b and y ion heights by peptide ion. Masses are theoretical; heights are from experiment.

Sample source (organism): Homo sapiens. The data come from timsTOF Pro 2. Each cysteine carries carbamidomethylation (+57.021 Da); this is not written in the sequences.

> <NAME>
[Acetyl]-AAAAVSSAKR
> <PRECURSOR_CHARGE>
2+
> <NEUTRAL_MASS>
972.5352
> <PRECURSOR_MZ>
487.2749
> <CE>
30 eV
"Peak m/z","RelativeIntensity","Annotation"
"256.129","7.5","b3"
"327.166","41.8","b4"
"426.235","37.0","b5"
"461.283","39.0","y4"
"548.315","100.0","y5"
"647.383","78.8","y6"
"718.421","41.8","y7"
"789.458","22.6","y8"

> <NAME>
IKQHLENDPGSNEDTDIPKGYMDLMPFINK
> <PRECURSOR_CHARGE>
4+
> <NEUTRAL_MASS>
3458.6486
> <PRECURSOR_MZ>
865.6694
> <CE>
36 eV
"Peak m/z","RelativeIntensity","Annotation"
"309.684","46.3","y5++"
"370.245","61.0","b3"
"489.754","61.0","b8++"
"507.304","41.1","b4"
"538.280","49.5","b9++"
"566.791","10.5","b10++"
"610.307","29.5","b11++"
"618.361","69.5","y5"
"620.388","14.7","b5"
"664.823","100.0","y11++"
"667.328","11.6","b12++"
"731.850","76.9","b13++"
"749.401","24.2","y6"
"777.396","40.0","y13++"
"789.363","54.7","b14++"
"839.887","72.6","b15++"
"862.486","51.6","y7"
"863.473","10.5","b7"
"897.400","57.9","b16++"
"941.976","22.1","y16++"
"953.943","64.2","b17++"
"978.500","42.1","b8"
"999.489","50.5","y17++"
"1064.010","11.6","y18++"
"1121.032","34.7","y19++"
"1132.575","21.1","b10"
"1164.548","10.5","y20++"
"1193.059","57.9","y21++"
"1241.585","53.7","y22++"
"1242.079","48.4","b22++"
"1328.638","34.7","y11"
"1333.650","10.5","b12"
"1356.120","60.0","y24++"
"1356.135","76.9","b24++"
"1421.655","12.6","b25++"

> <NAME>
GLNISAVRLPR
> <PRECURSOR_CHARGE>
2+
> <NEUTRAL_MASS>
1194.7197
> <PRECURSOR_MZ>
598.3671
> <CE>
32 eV
"Peak m/z","RelativeIntensity","Annotation"
"285.156","83.8","b3"
"385.256","13.5","y3"
"485.272","13.5","b5"
"541.357","67.6","y4"
"711.462","100.0","y6"
"798.494","83.8","y7"
"811.478","13.5","b8"
"911.578","79.7","y8"
"924.562","47.3","b9"
"1021.615","13.5","b10"
"1025.621","16.2","y9"

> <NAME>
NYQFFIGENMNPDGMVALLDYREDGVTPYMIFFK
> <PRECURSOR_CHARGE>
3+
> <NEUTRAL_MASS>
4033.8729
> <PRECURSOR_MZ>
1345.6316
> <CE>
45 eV
"Peak m/z","RelativeIntensity","Annotation"
"406.172","100.0","b3"
"441.250","78.2","y3"
"553.241","18.2","b4"
"554.334","43.6","y4"
"700.309","20.0","b5"
"813.393","25.5","b6"
"945.490","27.3","y7"
"1202.628","18.2","y10"
"1233.116","72.7","y21++"
"1317.655","100.0","y11"
"1396.177","65.5","y24++"
"1461.697","41.8","y25++"
"1611.751","90.9","y28++"

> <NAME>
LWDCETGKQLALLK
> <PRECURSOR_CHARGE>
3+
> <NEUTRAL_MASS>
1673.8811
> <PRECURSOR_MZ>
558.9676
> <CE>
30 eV
"Peak m/z","RelativeIntensity","Annotation"
"260.197","38.8","y2"
"373.281","12.9","y3"
"444.318","41.2","y4"
"486.316","96.5","y9++"
"557.402","98.8","y5"
"630.853","100.0","y11++"
"651.811","61.2","b11++"
"685.461","36.5","y6"
"688.366","35.3","y12++"
"781.406","23.5","y13++"
"813.556","15.3","y7"
"870.577","12.9","y8"
"971.625","31.8","y9"
"1100.667","29.4","y10"
"1302.615","27.1","b11"

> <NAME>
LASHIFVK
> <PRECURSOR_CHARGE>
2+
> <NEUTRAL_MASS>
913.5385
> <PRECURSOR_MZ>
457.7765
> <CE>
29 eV
"Peak m/z","RelativeIntensity","Annotation"
"393.250","100.0","y3"
"409.219","80.0","b4"
"506.334","61.8","y4"
"522.303","92.7","b5"
"643.393","43.6","y5"
"669.372","41.8","b6"
"730.425","18.2","y6"
"801.462","43.6","y7"

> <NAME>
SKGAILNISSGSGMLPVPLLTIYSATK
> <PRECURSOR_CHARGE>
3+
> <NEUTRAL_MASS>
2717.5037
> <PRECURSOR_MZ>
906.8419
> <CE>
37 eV
"Peak m/z","RelativeIntensity","Annotation"
"406.230","28.4","y4"
"457.277","37.3","b5"
"553.826","68.1","y10++"
"558.306","30.2","b12++"
"569.293","27.8","y5"
"570.361","21.3","b6"
"586.817","5.9","b13++"
"603.361","12.4","y11++"
"651.887","100.0","y12++"
"652.337","39.6","b14++"
"682.377","16.6","y6"
"684.404","20.1","b7"
"708.429","30.2","y13++"
"708.879","27.8","b15++"
"757.406","14.2","b16++"
"783.425","41.4","y7"
"797.488","27.8","b8"
"806.940","6.5","b17++"
"874.487","16.0","y17++"
"884.520","27.8","b9"
"896.509","7.7","y8"
"1009.593","22.5","y9"
"1106.646","30.8","y10"
"1115.605","15.4","b12"
"1172.627","14.2","b13"
"1205.714","26.0","y11"
"1302.767","59.2","y12"
"1303.667","26.6","b14"
"1415.851","20.7","y13"
"1416.751","50.9","b15"
"1612.873","5.9","b17"

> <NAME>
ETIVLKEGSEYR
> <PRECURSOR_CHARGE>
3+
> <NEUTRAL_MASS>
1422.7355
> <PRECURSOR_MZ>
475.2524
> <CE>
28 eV
"Peak m/z","RelativeIntensity","Annotation"
"338.182","40.9","y2"
"434.712","52.6","y7++"
"540.788","100.0","y9++"
"597.330","39.0","y10++"
"611.278","24.7","y5"
"740.321","32.5","y6"
"868.416","31.8","y7"
"981.500","19.5","y8"

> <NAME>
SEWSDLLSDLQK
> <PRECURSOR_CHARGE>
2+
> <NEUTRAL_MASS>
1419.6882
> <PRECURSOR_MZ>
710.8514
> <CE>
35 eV
"Peak m/z","RelativeIntensity","Annotation"
"217.082","28.4","b2"
"275.171","37.4","y2"
"388.255","34.2","y3"
"403.161","56.3","b3"
"490.193","23.7","b4"
"503.282","22.6","y4"
"590.314","100.0","y5"
"605.220","20.5","b5"
"703.398","63.7","y6"
"718.304","21.1","b6"
"816.483","37.9","y7"
"831.388","28.4","b7"
"931.509","28.4","y8"
"1018.542","56.8","y9"
"1033.447","41.1","b9"
"1146.531","19.5","b10"
"1204.621","35.8","y10"

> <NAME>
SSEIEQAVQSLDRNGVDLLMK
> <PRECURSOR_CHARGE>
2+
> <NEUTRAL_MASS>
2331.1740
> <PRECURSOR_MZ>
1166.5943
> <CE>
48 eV
"Peak m/z","RelativeIntensity","Annotation"
"391.237","41.7","y3"
"417.198","52.8","b4"
"504.321","13.9","y4"
"619.348","61.1","y5"
"844.405","100.0","b8"
"1045.582","30.6","y9"
"1287.606","37.5","b12"
"1360.725","50.0","y12"